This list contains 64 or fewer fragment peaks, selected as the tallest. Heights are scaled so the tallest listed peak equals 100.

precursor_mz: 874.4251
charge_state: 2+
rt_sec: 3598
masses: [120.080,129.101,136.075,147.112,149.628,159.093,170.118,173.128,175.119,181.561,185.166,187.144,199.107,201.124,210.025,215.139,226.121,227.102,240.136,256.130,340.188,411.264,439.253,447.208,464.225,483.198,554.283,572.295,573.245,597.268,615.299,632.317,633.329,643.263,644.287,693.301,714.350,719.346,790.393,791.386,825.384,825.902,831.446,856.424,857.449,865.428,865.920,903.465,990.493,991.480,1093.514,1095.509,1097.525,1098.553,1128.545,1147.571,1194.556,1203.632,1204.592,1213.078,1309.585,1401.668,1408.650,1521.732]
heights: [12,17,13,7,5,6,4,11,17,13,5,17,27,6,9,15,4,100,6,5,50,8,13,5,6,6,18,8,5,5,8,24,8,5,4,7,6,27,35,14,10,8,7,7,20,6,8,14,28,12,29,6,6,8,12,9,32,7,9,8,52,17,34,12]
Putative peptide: PEIVDTCSLASPASVCR (prob. 0.99)
Chemical formula: C72H122N20O26S2; Backbone bonds with an ion: 13 of 16; Protein's organism: Homo sapiens; Neutral mass: 1746.836 Da
Ions assigned:
b2: 227.102
y13: 1309.585
b3: 340.188
y8: 790.393
y14: 1408.650
y12: 1194.556
y11: 1093.514
y10: 990.493
a2: 199.107
y7: 719.346
y6: 632.317
b5: 554.283
y1: 175.119
y9: 903.465
b4: 439.253
y15: 1521.732
int SL-CO: 173.128
y6-NH3: 615.299
y16++: 825.902
parent-NH3++: 865.920
int SL: 201.124
y4: 464.225
parent-H2O++: 865.428
y4-NH3: 447.208
int ASP: 256.130

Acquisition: The sample was taken from Homo sapiens. The proteins were cleaved with trypsin. Fragmentation was carried out by HCD, with Orbitrap Eclipse as the instrument.